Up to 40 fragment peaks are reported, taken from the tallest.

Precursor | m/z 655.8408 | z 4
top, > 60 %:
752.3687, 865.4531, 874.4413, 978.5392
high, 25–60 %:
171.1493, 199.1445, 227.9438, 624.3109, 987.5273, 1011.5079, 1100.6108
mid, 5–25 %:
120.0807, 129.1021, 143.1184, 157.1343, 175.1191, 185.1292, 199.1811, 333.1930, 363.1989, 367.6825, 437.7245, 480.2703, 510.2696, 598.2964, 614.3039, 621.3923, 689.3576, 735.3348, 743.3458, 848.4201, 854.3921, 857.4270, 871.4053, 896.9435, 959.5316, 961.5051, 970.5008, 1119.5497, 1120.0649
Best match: VVLATDPDADRLAVAELQESGHWK
Estimated probability: 0.90
Mods: none
Molecular formula: C115H182N32O38
Error: +1.8 ppm
Bonds covered: 7 of 23
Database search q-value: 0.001
Protein's organism: Heterocephalus glaber
Order taken from the database: L3-A4, T5-D6, P7-L17, S20-H22, W23-K24
Matched peaks: 333.1930 (y2), 614.3039 (y5), 743.3458 (y6), 871.4053 (y7), 1011.5079 (y18 2+), 1119.5497 (y20 2+), 199.1445 (b2), 129.1021 (y1-H2O), 854.3921 (y7-NH3), 896.9435 (y16-NH3 2+), 171.1493 (a2)

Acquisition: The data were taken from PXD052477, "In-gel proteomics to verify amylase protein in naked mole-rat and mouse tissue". Species listed for the study: Mus musculus and Heterocephalus glaber. The sample: extract: in-gel tryptic digest. Protease: trypsin. Acquired on Orbitrap Exploris 480 with HCD.